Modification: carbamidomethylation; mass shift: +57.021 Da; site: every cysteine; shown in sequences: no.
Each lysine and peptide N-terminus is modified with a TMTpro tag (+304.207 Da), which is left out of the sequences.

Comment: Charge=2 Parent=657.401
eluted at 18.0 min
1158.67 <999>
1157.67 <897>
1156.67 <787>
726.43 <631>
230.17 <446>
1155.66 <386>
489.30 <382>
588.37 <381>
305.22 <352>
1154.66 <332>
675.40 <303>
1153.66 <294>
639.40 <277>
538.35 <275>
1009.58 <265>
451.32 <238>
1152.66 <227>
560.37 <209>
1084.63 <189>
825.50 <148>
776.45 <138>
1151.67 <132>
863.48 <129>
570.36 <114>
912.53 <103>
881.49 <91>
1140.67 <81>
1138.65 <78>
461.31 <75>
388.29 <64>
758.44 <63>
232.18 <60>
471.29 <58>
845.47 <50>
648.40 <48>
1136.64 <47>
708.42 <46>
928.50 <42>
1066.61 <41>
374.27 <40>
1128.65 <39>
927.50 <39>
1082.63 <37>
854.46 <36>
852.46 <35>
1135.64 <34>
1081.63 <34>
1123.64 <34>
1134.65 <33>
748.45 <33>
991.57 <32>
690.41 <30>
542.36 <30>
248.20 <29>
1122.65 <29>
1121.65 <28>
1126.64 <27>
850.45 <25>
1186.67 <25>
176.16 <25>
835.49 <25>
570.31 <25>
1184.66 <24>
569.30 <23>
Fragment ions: y1 = 451.32, y2 = 538.35, y3 = 639.40, y4 = 726.43, y5 = 825.50, y6 = 912.53, b2 = 489.30, b3 = 588.37, b4 = 675.40, b5 = 776.45, b6 = 863.48, y4-H2O = 708.42, b2-H2O = 471.29, b3-H2O = 570.36, b5-H2O = 758.44, b6-H2O = 845.47, a1 = 374.27, a2 = 461.31, a3 = 560.37, a5 = 748.45, a6 = 835.49, prec-H2O++ = 648.40, tag ion = 305.22
Assignment: PSVSTSK
Chance of being right: 0.99
Alternative assignments: none
Formula: C45[13C]14H102N10[15N]4O18
Theoretical neutral mass: 1312.7848 Da
Cleavages seen: 6 of 6
From protein: Electrogenic aspartate/glutamate antiporter SLC25A13, mitochondrial (SLC25A13, Q9UJS0)
Location: 663-669
Neutral mass: 1312.787 Da
Order not fixed by the main ion series: none

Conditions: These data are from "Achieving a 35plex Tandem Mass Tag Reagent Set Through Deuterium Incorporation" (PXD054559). Sample origin: Homo sapiens. Experimental condition: material: cells. Proteolytic enzyme: trypsin. The peptide ions were fragmented by HCD.